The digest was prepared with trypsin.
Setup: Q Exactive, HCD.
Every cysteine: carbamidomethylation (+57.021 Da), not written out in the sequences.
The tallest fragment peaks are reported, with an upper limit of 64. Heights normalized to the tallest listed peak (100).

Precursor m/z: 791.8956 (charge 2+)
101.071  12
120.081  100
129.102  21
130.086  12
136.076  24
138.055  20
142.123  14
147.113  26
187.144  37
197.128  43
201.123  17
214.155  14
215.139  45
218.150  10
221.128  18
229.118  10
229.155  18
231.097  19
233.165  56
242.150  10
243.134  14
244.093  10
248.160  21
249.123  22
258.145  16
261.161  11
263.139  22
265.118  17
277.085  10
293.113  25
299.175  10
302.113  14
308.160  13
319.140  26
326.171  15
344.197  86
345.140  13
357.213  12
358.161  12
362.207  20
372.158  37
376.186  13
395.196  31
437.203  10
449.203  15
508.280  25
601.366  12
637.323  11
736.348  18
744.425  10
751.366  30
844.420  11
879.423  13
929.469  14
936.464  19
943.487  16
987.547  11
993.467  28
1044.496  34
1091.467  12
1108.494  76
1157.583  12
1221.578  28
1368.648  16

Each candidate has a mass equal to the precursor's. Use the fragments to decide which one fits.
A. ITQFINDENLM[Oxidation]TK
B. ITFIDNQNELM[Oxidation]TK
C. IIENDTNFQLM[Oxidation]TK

ITFIDNQNELM[Oxidation]TK, option B. Ion types: b and y; matched: 8 for A, 14 for B and 4 for C.

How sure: 99%
Annotated peaks:
| m/z | ion |
|---|---|
| 147.113 | y1 |
| 248.160 | y2 |
| 395.196 | y3 |
| 508.280 | y4 |
| 637.323 | y5 |
| 751.366 | y6 |
| 376.186 | y6++ |
| 879.423 | y7 |
| 993.467 | y8 |
| 1108.494 | y9 |
| 1221.578 | y10 |
| 1368.648 | y11 |
| 215.139 | b2 |
| 362.207 | b3 |
| 129.102 | y1-H2O |
| 130.086 | y1-NH3 |
| 929.469 | y8-CH4SO |
| 1044.496 | y9-CH4SO |
| 1091.467 | y9-NH3 |
| 1157.583 | y10-CH4SO |
| 197.128 | b2-H2O |
| 344.197 | b3-H2O |
| 187.144 | a2 |
| 201.123 | internal-ID-CO |
| 221.128 | internal-TF-CO |
| 229.118 | internal-ID |
| 233.165 | internal-FI-CO |
| 243.134 | internal-EL |
| 244.093 | internal-NE |
| 249.123 | internal-TF |
| 261.161 | internal-FI |
| 101.071 | imm. Q |
| 120.081 | imm. F |